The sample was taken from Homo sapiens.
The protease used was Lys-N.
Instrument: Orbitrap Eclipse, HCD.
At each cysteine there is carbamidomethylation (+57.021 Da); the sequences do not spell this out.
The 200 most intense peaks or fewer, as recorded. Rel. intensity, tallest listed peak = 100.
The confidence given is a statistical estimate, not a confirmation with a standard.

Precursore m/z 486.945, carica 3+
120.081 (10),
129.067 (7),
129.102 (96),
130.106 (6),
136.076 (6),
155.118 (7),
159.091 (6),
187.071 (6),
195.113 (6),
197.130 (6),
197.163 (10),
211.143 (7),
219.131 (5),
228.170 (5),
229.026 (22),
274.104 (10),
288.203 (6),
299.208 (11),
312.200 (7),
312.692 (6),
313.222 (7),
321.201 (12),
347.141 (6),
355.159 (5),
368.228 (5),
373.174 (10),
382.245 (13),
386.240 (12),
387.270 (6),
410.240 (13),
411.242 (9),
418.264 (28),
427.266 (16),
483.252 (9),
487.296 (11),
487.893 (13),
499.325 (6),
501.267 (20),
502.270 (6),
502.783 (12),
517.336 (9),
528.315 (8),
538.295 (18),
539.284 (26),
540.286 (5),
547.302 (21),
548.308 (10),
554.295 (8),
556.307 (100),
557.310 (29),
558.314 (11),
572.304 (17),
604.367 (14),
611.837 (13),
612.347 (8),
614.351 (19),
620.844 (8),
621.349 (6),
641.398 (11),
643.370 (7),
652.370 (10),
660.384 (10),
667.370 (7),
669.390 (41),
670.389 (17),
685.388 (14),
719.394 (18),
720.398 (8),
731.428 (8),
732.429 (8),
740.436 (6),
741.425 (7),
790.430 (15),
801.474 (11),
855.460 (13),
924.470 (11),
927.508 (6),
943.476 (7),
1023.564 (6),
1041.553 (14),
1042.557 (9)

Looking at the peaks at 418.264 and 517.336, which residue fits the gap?
The residue matching the gap of 99.072 is valine (V), residue mass 99.068.

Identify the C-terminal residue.
S, serine.

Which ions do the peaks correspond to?
  219.131 y2
  418.264 y4
  517.336 y5
  604.367 y6
  719.394 y7
  790.430 y8
  299.208 b3
  427.266 b4
  556.307 b5
  669.390 b6
  740.436 b7
  855.460 b8
  1041.553 b10
  620.844 b12^2
  499.325 y5-18
  572.304 y11-17^2
  410.240 b4-17
  538.295 b5-18
  539.284 b5-17
  652.370 b6-17
  924.470 b9-18
  1023.564 b10-18
  611.837 b12-18^2
  612.347 b12-17^2
  528.315 a5
  641.398 a6
  187.071 int AD
  228.170 int VK
  274.104 int ADS
  313.222 int KAL
  373.174 int ADSV
  386.240 int SVKA
  540.286 b5-17 iso1
  557.310 b5 iso1
  558.314 b5 iso2
  621.349 b12^2 iso1
  670.389 b6 iso1
  720.398 y7 iso1
  1042.557 b10 iso1

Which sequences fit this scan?
KGIQEIADSVKALS
Assignment confidence: very strong, 99%